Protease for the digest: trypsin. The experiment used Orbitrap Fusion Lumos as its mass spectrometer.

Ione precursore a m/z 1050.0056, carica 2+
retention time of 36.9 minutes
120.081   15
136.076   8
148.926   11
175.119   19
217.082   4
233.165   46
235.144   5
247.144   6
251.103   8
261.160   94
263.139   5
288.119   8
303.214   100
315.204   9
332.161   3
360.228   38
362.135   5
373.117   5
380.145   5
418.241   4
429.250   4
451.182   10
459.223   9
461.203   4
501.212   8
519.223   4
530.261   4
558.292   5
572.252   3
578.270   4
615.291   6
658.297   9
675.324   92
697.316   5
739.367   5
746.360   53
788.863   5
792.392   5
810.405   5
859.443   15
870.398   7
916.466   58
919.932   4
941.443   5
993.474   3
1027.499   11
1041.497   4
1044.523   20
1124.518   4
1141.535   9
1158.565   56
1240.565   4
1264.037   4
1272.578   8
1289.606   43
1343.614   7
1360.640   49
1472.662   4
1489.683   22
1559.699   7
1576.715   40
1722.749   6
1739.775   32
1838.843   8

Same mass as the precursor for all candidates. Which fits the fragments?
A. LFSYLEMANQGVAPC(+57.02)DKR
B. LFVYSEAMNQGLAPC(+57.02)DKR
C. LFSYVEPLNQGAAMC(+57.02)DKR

(B)
How many b and y ions does each candidate match? 10 for A, 25 for B and 11 for C.

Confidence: 0.99
Fragment assignments: immonium F at 120.081, immonium Y at 136.076, y1 at 175.119, SE internal at 217.082, a2 at 233.165, VY-CO internal at 235.144, FV internal at 247.144, YS internal at 251.103, b2 at 261.160, VY internal at 263.139, SEA internal at 288.119, y2 at 303.214, b3 at 360.228, YSE-H2O internal at 362.135, PC(+57.02)D internal at 373.117, YSE internal at 380.145, y3 at 418.241, YSEA internal at 451.182, PC(+57.02)DK internal at 501.212, y4 at 578.270, y5-NH3 at 658.297, y5 at 675.324, b6 at 739.367, y6 at 746.360, y14++ at 788.863, b7-H2O at 792.392, b7 at 810.405, y7 at 859.443, y15++ at 870.398, y8 at 916.466, y16++ at 919.932, b8 at 941.443, y9-NH3 at 1027.499, precursor-NH3++ at 1041.497, y9 at 1044.523, y10-NH3 at 1141.535, y10 at 1158.565, b11 at 1240.565, y11-NH3 at 1272.578, y11 at 1289.606, y12-NH3 at 1343.614, y12 at 1360.640, y13-NH3 at 1472.662, y13 at 1489.683, y14-NH3 at 1559.699, y14 at 1576.715, y15-NH3 at 1722.749, y15 at 1739.775, y16 at 1838.843